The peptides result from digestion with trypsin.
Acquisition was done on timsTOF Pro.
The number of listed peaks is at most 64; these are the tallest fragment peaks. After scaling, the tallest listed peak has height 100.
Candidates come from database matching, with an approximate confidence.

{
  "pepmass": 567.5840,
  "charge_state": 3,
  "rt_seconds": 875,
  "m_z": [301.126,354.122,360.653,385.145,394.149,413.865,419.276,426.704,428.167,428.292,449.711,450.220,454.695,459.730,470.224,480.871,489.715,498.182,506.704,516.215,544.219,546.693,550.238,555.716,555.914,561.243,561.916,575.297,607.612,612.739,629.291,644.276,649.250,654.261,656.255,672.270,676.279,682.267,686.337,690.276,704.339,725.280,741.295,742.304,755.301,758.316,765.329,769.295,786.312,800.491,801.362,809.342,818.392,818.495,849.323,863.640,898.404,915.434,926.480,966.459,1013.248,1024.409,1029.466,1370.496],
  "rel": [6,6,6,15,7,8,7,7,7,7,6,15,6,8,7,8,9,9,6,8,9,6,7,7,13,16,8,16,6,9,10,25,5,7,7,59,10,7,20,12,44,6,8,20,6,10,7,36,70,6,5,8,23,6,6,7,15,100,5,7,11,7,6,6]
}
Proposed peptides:
1. YHDQQNPNEDELAK (confidence 99%)
Molecular formula: C71H105N21O28 | Calculated monoisotopic mass: 1699.7438 Da | Bond coverage: 9 of 13 | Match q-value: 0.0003 | Order taken from the database: Y1-H2, D3-Q4, D10-E11, A13-K14
Fragment assignments: y5 = 575.30 | y6 = 704.34 | y7 = 818.39 | y8 = 915.43 | y9 = 1029.47 | b2 = 301.13 | b4 = 544.22 | b5 = 672.27 | b6 = 786.31 | b11 = 1370.50 | b12^2 = 742.30 | y6-H2O = 686.34 | y7-NH3 = 801.36 | y8-NH3 = 898.40 | y8-NH3^2 = 449.71 | b5-H2O = 654.26 | b6-NH3 = 769.30 | b6-NH3^2 = 385.15 | b10-NH3^2 = 612.74 | a4 = 516.22 | a5 = 644.28 | a6 = 758.32 | parent-NH3^3 = 561.92